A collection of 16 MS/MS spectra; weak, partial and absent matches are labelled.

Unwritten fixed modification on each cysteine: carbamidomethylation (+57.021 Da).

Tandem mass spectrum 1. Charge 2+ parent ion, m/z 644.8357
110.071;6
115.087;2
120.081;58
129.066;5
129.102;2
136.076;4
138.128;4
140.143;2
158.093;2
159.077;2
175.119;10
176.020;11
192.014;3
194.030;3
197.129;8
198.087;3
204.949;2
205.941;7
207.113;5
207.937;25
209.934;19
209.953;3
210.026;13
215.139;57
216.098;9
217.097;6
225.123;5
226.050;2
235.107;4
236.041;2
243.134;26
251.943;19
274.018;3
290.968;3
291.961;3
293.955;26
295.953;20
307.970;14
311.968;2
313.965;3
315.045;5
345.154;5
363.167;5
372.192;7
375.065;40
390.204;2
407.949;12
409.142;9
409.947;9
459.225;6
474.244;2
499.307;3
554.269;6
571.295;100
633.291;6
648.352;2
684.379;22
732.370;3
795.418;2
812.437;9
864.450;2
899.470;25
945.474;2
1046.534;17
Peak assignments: y1 175.119, y4 474.244, y5 571.295, y6 684.379, y7 812.437, y8 899.470, y9 1046.534, b2 243.134, b3 390.204, y1-NH3 158.093, y5-NH3 554.269, y7-NH3 795.418, b2-H2O 225.123, b3-H2O 372.192, b4-H2O 459.225, a2 215.139, int. SQ-H2O 198.087, int. FS-CO 207.113, int. SQ 216.098, int. FS-H2O 217.097, int. FS 235.107, int. FSQ-H2O 345.154, int. FSQ 363.167, imm F 120.081
Possible sequences:
1. EIFSQLPANNR [secure]
Backbone bonds with an ion: 7 of 10

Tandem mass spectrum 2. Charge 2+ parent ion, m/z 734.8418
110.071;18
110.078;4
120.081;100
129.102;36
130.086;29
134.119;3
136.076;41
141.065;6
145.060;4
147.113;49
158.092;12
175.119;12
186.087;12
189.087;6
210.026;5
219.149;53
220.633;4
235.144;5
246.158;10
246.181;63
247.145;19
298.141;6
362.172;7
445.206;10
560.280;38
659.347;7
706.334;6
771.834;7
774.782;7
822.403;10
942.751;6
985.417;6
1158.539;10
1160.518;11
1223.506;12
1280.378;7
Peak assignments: y1 147.113, y2 246.181, b2 247.145, b3 362.172, b10 1223.506, y1-H2O 129.102, y1-NH3 130.086, y10-CH4SO 1158.539, b4-H2O 445.206, a2 219.149, imm H 110.071, imm F 120.081
Possible sequences:
1. FVDTVHM(+15.99)FDDVK [probable]
Backbone bonds with an ion: 4 of 11

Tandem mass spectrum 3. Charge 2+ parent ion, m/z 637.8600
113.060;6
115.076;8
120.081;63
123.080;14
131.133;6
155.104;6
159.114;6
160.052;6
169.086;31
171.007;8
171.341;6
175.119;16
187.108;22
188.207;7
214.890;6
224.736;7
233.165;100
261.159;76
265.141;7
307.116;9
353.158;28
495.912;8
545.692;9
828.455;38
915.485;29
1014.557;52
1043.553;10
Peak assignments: y1 175.119, y7 828.455, y8 915.485, y9 1014.557, b2 261.159, a2 233.165, int. VS-CO 159.114, int. VS 187.108, imm F 120.081
Possible sequences:
1. IFVSPVDQTIR [probable]
Backbone bonds with an ion: 4 of 10

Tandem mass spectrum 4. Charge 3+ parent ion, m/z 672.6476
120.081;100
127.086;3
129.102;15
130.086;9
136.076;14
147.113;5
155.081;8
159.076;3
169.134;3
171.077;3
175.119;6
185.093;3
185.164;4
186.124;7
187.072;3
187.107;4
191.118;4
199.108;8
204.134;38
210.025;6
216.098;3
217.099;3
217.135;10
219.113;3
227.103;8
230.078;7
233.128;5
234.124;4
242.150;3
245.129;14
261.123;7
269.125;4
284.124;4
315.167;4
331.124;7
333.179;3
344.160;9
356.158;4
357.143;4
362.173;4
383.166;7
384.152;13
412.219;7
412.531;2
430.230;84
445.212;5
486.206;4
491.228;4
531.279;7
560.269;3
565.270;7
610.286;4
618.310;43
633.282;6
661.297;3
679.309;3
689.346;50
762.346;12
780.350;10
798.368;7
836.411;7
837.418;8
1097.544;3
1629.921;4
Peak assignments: y1 147.113, y2 204.134, y3 333.179, y4 430.230, y5 531.279, y6 618.310, y7 689.346, y8 836.411, b2 245.129, b5 610.286, b7 798.368, y1-H2O 129.102, y1-NH3 130.086, y2-H2O 186.124, y2-NH3 187.107, y3-H2O 315.167, y4-H2O 412.219, b4-H2O 491.228, b6-H2O 679.309, b7-H2O 780.350, a2 217.135, int. PG-CO 127.086, int. PG 155.081, int. AS 159.076, int. EG 187.072, int. FA-CO 191.118, int. TP 199.108, int. FA 219.113, int. PE 227.103, int. PY-CO 233.128, int. PY 261.123, int. PGN 269.125, int. PEG 284.124, int. PYT-H2O 344.160, int. PYT 362.173, int. PGNN 383.166, imm F 120.081, imm Y 136.076
Possible sequences:
1. FPYTTSTPGNNFASTPEGK [secure]
Backbone bonds with an ion: 11 of 18

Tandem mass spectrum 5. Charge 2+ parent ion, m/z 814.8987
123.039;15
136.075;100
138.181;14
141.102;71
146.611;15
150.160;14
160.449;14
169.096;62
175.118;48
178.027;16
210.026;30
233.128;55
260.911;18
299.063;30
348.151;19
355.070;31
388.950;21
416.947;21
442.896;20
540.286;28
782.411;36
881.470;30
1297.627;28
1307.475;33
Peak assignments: y1 175.118, y4 540.286, y6 782.411, y11 1297.627, b2 169.096, a2 141.102, int. PYS 348.151, imm Y 136.075
Possible sequences:
1. APYSEAEVIEHLDR [probable]
Backbone bonds with an ion: 5 of 13

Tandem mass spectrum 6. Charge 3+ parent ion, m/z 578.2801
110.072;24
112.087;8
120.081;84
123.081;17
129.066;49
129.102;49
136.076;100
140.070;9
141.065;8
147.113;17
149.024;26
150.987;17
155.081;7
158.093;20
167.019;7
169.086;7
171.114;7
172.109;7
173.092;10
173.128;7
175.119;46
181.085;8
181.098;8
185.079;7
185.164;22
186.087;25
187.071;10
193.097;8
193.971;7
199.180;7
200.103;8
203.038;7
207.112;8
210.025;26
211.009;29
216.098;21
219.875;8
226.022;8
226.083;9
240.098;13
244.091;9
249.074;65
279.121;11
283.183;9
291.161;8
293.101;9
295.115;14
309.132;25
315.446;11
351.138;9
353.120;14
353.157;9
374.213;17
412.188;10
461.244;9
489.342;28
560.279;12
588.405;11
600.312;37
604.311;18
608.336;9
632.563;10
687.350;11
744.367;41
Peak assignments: y1 175.119, y3 374.213, y5 600.312, y6 687.350, y7 744.367, b2 200.103, b6 604.311, y1-NH3 158.093, a2 172.109, imm R-NH3 112.087, imm Y 136.076
Possible sequences:
1. QAIAGYEQQGSPEAQR [probable]
Backbone bonds with an ion: 7 of 15

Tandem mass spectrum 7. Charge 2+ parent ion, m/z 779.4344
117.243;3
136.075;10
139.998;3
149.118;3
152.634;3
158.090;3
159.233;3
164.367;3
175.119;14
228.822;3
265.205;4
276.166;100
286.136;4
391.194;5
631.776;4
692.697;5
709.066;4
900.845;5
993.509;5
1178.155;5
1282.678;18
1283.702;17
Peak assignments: y1 175.119, y2 276.166, y3 391.194, b3 286.136, y1-NH3 158.090
Possible sequences:
1. VGETIEIVGLRDTR [probable]
Backbone bonds with an ion: 4 of 13

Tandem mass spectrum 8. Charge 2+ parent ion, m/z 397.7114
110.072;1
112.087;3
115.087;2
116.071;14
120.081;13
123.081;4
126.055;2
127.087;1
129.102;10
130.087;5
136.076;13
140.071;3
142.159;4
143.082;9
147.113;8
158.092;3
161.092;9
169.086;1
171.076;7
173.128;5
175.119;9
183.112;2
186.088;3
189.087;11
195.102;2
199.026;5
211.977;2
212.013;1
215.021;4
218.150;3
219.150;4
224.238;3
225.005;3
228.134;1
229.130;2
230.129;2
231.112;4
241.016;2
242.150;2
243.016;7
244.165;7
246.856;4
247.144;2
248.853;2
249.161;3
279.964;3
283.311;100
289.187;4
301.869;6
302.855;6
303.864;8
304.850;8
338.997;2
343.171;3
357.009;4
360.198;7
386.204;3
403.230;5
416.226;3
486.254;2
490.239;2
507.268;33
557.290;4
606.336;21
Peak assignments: y1 175.119, y3 360.198, y4 507.268, y5 606.336, b2 189.087, y1-NH3 158.092, y2-NH3 229.130, y3-NH3 343.171, y4-NH3 490.239, b2-H2O 171.076, a2 161.092, imm R-NH3 112.087, imm F 120.081
Possible sequences:
1. STVFNAR [probable]
Backbone bonds with an ion: 4 of 6

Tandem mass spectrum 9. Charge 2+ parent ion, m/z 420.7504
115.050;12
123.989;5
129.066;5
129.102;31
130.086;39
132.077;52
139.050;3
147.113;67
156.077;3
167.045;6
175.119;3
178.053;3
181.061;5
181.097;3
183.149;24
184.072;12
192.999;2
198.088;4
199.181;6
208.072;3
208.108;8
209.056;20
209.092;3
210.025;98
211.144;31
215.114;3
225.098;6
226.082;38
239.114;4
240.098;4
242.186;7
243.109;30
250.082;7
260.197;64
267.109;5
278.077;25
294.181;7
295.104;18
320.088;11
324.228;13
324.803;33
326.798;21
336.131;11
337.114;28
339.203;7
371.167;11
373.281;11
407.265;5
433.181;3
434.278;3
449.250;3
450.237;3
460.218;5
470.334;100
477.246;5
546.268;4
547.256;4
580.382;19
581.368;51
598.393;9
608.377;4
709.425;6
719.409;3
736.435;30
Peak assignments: y1 147.113, y2 260.197, y3 373.281, y4 470.334, y5 598.393, b2 243.109, b3 371.167, y1-H2O 129.102, y1-NH3 130.086, y2-H2O 242.186, y5-NH3 581.368, y6-NH3 709.425, b2-H2O 225.098, b2-NH3 226.082, a2 215.114, int. PI-CO 183.149, int. PI 211.144, int. PII 324.228, int. QPI 339.203
Possible sequences:
1. NQQPIIK [secure]
Backbone bonds with an ion: 5 of 6

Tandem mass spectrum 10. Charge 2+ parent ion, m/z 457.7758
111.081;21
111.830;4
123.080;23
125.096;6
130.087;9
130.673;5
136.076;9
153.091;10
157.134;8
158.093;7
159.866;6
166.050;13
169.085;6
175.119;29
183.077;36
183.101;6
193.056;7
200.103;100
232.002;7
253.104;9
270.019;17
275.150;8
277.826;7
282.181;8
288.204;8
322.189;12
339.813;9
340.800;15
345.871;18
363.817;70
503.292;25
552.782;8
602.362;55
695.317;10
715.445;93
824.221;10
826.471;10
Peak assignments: y1 175.119, y4 503.292, y5 602.362, y6 715.445, b2 200.103, y1-NH3 158.093, y7-NH3 826.471, b2-NH3 183.077
Possible sequences:
1. AQIVSLQR [secure]
Backbone bonds with an ion: 4 of 7

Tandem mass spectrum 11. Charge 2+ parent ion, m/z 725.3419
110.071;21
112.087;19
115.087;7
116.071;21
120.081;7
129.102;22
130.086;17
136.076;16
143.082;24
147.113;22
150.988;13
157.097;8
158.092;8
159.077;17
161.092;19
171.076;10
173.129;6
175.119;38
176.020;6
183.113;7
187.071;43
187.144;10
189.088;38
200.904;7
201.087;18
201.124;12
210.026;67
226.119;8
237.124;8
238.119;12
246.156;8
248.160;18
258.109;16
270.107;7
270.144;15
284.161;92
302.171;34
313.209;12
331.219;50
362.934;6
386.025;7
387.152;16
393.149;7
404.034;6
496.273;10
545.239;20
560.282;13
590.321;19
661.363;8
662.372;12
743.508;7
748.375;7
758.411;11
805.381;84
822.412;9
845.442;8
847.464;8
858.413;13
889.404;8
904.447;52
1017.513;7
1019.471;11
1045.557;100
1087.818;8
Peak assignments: y1 175.119, y2 331.219, b2 187.071, b3 258.109, b4 387.152, y1-NH3 158.092, y2-H2O 313.209, a2 159.077, imm R-NH3 112.087, imm F 120.081
Possible sequences:
1. DAAESTPQFGDRR [probable]
Backbone bonds with an ion: 5 of 12

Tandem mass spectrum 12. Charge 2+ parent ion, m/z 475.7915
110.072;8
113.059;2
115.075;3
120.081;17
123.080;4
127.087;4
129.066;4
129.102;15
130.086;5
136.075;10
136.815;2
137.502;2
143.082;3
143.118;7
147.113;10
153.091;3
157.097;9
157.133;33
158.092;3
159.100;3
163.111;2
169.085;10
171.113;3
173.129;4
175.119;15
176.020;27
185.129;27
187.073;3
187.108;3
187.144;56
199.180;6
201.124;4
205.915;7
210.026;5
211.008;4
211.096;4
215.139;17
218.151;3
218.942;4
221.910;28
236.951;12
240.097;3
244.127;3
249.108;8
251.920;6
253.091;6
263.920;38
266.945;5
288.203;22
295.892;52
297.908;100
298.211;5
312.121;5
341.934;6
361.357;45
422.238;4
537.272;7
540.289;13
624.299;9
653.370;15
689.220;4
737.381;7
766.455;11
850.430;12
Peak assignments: y1 175.119, y2 288.203, y4 540.289, y5 653.370, y6 766.455, b2 185.129, b3 298.211, y1-NH3 158.092, a2 157.133, imm H 110.072
Possible sequences:
1. ALLLHDLR [secure]
Backbone bonds with an ion: 5 of 7

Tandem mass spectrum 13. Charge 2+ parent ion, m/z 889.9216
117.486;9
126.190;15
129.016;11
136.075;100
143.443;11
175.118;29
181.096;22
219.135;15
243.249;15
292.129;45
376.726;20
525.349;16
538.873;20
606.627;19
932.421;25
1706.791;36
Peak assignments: y1 175.118, y8 932.421, b2 292.129, imm Y 136.075
Possible sequences:
1. YQELLEAGYAEEHAR [uncertain]

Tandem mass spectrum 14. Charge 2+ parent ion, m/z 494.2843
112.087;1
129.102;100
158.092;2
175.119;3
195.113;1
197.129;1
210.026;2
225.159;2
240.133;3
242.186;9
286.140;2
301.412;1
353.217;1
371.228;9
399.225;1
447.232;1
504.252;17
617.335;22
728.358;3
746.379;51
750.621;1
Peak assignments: y1 175.119, y4 447.232, y5 504.252, y6 617.335, y7 746.379, b2 242.186, b3 371.228, y1-NH3 158.092, b2-NH3 225.159, b3-H2O 353.217, imm R-NH3 112.087
Possible sequences:
1. LKELGNASR [secure]
Backbone bonds with an ion: 5 of 8

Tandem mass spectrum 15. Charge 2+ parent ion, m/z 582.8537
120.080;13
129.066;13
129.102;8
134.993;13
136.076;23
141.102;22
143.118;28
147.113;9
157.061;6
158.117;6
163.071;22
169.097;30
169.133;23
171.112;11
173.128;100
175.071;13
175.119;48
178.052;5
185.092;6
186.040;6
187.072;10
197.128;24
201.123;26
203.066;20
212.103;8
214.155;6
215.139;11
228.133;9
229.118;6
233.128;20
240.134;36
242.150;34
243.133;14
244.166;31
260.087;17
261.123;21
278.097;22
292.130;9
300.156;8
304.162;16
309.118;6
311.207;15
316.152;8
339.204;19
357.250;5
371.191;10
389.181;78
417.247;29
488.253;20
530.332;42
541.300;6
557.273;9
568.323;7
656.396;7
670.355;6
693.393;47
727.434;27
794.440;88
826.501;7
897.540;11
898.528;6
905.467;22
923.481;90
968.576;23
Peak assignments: y1 147.113, y2 244.166, y3 357.250, y6 656.396, y7 727.434, y8 826.501, y9 897.540, y10 968.576, b2 197.128, b4 339.204, y1-H2O 129.102, a2 169.133, a4 311.207
Possible sequences:
1. VPAAVAALDLPK [probable]
Backbone bonds with an ion: 8 of 11

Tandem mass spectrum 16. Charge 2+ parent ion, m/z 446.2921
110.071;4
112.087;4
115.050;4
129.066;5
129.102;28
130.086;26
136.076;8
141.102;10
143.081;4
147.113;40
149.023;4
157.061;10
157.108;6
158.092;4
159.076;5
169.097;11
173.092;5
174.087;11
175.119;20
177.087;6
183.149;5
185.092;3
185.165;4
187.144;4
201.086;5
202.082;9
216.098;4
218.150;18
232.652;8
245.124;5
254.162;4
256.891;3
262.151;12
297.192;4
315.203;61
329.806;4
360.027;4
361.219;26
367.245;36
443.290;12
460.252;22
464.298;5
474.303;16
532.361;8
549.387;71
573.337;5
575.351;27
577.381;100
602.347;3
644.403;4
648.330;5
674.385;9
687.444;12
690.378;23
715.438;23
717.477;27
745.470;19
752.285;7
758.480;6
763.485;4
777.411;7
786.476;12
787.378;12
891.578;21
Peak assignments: y1 147.113, y2 218.150, y3 315.203, b2 254.162, b3 367.245, b4 464.298, b4++ 232.652, b5 577.381, b7 745.470, y1-H2O 129.102, y1-NH3 130.086, y3-H2O 297.192, a5 549.387, a7 717.477, precursor 891.578, imm R-NH3 112.087
Possible sequences:
1. RPIPIPAK [secure]
Backbone bonds with an ion: 6 of 7

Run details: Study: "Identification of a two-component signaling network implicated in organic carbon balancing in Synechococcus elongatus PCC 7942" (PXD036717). The sample is from Synechococcus elongatus PCC 7942 = FACHB-805. The study looks for two-component signaling proteins in Synechococcus elongatus PCC 7942 that may sense sugar or energy status, using a strain engineered to export sucrose (CscB-SPS). Proximity labeling with APEX2 fused to RpaA, CikB, ManS or NblS mapped the protein interactors of each factor against the parent strain without the fusion. The runs here are combined search outputs for each bait-versus-control comparison. The sample was digested using trypsin. The instrument in this experiment was Q Exactive. Note that fragments of known charge are reported as if singly charged.